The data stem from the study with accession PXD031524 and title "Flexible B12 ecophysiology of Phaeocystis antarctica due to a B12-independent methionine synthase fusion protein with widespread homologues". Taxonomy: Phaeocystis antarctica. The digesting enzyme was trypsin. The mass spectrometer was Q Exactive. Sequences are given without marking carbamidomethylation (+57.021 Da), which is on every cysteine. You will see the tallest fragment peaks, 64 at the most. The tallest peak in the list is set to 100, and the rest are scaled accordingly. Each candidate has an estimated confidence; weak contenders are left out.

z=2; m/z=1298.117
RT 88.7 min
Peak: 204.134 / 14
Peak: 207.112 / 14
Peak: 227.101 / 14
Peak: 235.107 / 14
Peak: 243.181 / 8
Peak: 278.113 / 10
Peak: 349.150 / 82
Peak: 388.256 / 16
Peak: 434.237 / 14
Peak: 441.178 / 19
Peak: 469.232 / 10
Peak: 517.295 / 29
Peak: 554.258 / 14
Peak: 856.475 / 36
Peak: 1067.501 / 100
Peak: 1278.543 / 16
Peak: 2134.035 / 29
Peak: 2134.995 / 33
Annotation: 204.134 is y2+ +GK, 388.256 is y4+ +LA, 517.295 is y5+ +E, 856.475 is y8+ +PEI, 1067.501 is y20++, 235.107 is b2+ +AY, 349.150 is b3+ +N, 207.112 is a2+, 227.101 is int(PE), 278.113 is int(YN), 441.178 is int(PPMD), 469.232 is int(PEIE), 554.258 is int(PPMDL)
Likeliest peptide: AYNLPPMDLNGSTDSYPEIELAGK
Estimated confidence: 0.90
Chemical formula: C114H175N27O40S
Intensity explained: 79%
Backbone bonds with an ion: 7 of 23
Precursor neutral mass: 2594.219 Da
Residues whose order the peaks leave open: A1-Y2, P5-Y16, P17-I19, L21-A22, G23-K24